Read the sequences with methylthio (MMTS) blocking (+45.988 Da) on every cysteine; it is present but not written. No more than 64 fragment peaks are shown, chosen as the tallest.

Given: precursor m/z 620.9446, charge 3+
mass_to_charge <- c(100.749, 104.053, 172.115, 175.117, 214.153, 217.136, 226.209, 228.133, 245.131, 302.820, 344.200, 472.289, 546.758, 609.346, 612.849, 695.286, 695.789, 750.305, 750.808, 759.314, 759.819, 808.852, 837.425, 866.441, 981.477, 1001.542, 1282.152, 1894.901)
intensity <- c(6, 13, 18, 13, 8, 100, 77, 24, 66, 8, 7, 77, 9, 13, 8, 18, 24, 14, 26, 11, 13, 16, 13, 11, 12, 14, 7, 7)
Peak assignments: 175.117 y1 +R; 472.289 y4 +PSI; 609.346 y5 +H; 866.441 y7 +QE; 981.477 y8 +D; 759.314 y12^2+; 808.852 y13^2+ +V; 245.131 b2 +ML; 344.200 b3 +V; 695.286 b11^2+; 228.133 y4-NH3^2+; 546.758 y9-NH3^2+; 750.305 y12-H2O^2+; 750.808 y12-NH3^2+; 217.136 a2; 104.053 imm M; 695.789 b11^2+ isotope; 759.819 y12^2+ isotope
Sequence: MLVQCMQDQEHPSIR
Posterior probability: 99%
Modifications: only the fixed ones; Precursor error: -1.7 ppm; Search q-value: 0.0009; Protein match: Importin-5 (IPO5, O00410); Protein's organism: Homo sapiens

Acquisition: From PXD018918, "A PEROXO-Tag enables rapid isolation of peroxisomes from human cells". Material from Homo sapiens was analysed. Sample conditions: strain: HEK293T; material: whole-cell lysate; extract: none (whole-cell digest); pool: Control-PEROXO and HA-PEROXO cells combined, high pH fractionated. The sample was digested using trypsin. Run on Q Exactive HF-X.